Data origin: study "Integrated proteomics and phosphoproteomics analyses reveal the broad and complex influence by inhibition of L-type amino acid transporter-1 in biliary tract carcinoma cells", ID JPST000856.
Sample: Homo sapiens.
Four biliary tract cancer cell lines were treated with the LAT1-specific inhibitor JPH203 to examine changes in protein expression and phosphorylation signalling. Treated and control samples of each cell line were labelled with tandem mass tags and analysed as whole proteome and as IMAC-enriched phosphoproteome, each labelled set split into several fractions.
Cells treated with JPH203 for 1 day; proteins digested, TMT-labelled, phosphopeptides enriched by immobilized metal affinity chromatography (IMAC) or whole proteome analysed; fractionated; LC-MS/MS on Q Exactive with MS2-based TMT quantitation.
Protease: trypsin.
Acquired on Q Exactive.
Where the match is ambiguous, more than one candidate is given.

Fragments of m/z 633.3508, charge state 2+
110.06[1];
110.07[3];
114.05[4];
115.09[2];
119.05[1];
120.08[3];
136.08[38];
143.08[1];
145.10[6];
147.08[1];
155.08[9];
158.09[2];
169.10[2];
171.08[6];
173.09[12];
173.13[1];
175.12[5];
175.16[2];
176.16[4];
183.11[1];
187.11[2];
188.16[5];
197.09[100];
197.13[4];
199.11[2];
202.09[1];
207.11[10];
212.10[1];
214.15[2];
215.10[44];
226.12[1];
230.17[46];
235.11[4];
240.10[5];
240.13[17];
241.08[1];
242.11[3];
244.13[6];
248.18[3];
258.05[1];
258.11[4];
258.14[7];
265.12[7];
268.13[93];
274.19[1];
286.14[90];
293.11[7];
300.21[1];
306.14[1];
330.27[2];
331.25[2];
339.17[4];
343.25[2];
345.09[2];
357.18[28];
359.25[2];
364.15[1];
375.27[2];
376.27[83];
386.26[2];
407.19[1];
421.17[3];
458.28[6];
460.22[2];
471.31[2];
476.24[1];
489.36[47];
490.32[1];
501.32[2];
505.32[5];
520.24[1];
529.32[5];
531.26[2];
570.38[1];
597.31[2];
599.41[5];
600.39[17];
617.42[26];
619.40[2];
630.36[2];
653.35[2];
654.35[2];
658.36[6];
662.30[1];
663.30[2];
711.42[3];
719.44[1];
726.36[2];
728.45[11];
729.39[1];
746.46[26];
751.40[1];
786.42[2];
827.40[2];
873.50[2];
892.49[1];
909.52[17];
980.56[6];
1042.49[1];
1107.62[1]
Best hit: [Acetyl]-ATAAYEQLK[TMT6plex] (confidence 0.99)
Elemental formula: C54[13C]4H93N12[15N]O18
Error: +0.3 ppm
Explained intensity: 84%
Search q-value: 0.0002
Protein: Phosphatidylinositol-3-phosphatase SAC1 (SACM1L, Q9NTJ5)
Position in protein: 2-10
Observed mass: 1264.687 Da
Fragment annotation:
* 114.05 = b1
* 115.09 = int(AA-CO)
* 136.08 = Imm-Y
* 143.08 = int(AA)
* 145.10 = int(TA-CO)
* 155.08 = int(TA-H2O)
* 173.09 = int(TA)
* 187.11 = a2
* 197.09 = b2-H2O
* 207.11 = int(AY-CO)
* 215.10 = b2
* 226.12 = int(TAA-H2O)
* 230.17 = cleaved tag
* 235.11 = int(AY)
* 240.10 = int(EQ-H2O)
* 244.13 = int(TAA)
* 258.11 = int(EQ)
* 258.14 = a3
* 265.12 = int(YE-CO)
* 268.13 = b3-H2O
* 286.14 = b3
* 293.11 = int(YE)
* 306.14 = int(AAY)
* 339.17 = b4-H2O
* 357.18 = b4
* 359.25 = y1-NH3
* 364.15 = int(AYE)
* 376.27 = y1
* 407.19 = int(TAAY)
* 421.17 = int(YEQ)
* 489.36 = y2
* 520.24 = b5
* 599.41 = y3-H2O
* 600.39 = y3-NH3
* 617.42 = y3
* 728.45 = y4-H2O
* 746.46 = y4
* 892.49 = y5-NH3
* 909.52 = y5
* 980.56 = y6